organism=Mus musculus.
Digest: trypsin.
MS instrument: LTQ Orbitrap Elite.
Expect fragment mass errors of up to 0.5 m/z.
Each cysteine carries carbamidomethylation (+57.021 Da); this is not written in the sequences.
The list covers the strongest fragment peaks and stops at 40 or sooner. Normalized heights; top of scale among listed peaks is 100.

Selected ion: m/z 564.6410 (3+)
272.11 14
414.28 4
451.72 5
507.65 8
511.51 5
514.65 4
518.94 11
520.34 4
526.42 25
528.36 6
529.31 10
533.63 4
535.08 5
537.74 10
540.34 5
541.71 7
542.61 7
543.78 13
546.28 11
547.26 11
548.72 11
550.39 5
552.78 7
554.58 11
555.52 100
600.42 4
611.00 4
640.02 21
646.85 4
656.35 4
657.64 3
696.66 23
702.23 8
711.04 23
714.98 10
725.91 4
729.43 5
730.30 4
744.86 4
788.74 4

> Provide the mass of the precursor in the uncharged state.
(m/z − 1.00728) × 3 = 1690.901 Da.

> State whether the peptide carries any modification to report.
The answer is no.

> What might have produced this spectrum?
DGKILEAHVEAKEPR - 99%

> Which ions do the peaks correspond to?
{"y2": 272.11, "y4": 529.31, "y5": 600.42, "y6": 729.43, "y9^2": 518.94, "y11^2": 640.02, "y12^2": 696.66, "y13^3": 507.65, "y14^3": 526.42, "b4": 414.28, "b6": 656.35, "b13^2": 711.04, "b10-18^2": 537.74}

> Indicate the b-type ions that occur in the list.
b4, b6 and b13.

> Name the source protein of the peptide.
Tripartite motif-containing protein 72 (Trim72, Q1XH17), residues 387 to 401.

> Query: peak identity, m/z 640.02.
Ion: y11^2. m/z: 640.02. Corresponds to the last 11 residues (LEAHVEAKEPR), charge 2+.